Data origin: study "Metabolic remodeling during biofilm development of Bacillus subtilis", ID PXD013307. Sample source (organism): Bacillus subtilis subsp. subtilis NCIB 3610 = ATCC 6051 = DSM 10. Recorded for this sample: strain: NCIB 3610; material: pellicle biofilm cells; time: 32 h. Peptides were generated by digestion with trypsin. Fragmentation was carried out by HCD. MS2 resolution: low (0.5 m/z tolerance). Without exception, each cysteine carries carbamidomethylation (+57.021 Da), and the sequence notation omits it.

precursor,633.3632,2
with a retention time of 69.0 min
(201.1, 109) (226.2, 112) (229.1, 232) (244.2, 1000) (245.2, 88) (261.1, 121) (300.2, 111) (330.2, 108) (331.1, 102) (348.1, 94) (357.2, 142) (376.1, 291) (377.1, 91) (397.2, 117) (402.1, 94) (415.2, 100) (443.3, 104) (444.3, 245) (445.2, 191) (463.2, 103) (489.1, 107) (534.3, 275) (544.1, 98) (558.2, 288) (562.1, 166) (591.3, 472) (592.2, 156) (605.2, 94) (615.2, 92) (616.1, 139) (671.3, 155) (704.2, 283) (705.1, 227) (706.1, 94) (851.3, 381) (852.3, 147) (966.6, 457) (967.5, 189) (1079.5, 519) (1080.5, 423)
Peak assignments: y2-H2O+ 226.2, y2+ 244.2, b3+ 300.2, y3+ 357.2, b4-H2O+ 397.2, b4+ 415.2, y4+ 444.3, b5-H2O+ 544.1, b5+ 562.1, y5+ 591.3, y5+ M+1 592.2, y6+ 704.2, y7+ 851.3, y7+ M+1 852.3, y8+ 966.6, y8+ M+1 967.5, y9+ 1079.5, y9+ M+1 1080.5
Sequence: SVLDFLFSIPK
Reliability: 99%
Chemical formula: C62H96N12O16 | Calculated mass: 1264.7067 Da | Intensity explained: 62% | Cleavages seen: 8 of 10 | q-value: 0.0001 | From protein: Sporulation kinase E (kinE, O31661) | Observed mass: 1264.712 Da | Order not shown by the fragments: S1-V2, P10-K11